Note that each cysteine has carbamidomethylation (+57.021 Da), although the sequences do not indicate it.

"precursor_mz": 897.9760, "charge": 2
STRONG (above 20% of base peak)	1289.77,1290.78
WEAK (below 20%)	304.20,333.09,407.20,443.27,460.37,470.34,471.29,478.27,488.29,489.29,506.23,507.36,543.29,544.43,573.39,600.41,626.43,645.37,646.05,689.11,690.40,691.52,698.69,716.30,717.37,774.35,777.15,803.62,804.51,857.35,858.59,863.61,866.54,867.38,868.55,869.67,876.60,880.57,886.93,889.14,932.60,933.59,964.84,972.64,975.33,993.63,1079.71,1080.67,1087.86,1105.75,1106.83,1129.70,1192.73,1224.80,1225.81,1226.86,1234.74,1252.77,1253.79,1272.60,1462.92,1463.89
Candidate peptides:
#1 FTTGVPLFEIM(ox)PISAR: 99%
Modifications: oxidation on M11 | Elemental formula: C83H131N19O23S | Calculated monoisotopic mass: 1793.9386 Da | Bond coverage: 8 of 15 | Taxon: Trypanosoma brucei | Observed mass: 1793.937 Da
Peak annotations: y11 = 1289.77, y11 isotope = 1290.78, b5 = 506.23, b5-H2O = 488.29, y5 = 543.29, y11^2 = 645.37, y8 = 932.60, y6 = 690.40, y9 = 1079.71, a5 = 478.27, y7 = 803.62, b11 = 1252.77, y8 isotope = 933.59, b5-H2O isotope = 489.29, y10 = 1192.73, y9 isotope = 1080.67, y5 isotope = 544.43, b7 = 716.30, b8 = 863.61, b11 isotope = 1253.79, b10 = 1105.75, b10-H2O = 1087.86, b11-H2O = 1234.74, b13 = 1462.92, b5 isotope = 507.36, y6 isotope = 691.52, y7 isotope = 804.51

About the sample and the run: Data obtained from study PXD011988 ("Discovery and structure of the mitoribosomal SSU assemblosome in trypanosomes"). Sample from Trypanosoma brucei brucei TREU927. Conditions of this sample: strain: TREU927; material: affinity-purified mitoribosomal small subunit assembly intermediate. Protease for the digest: trypsin. Instrument: LTQ Orbitrap Elite. Fragments were measured at unit resolution, so match them within 0.5 m/z.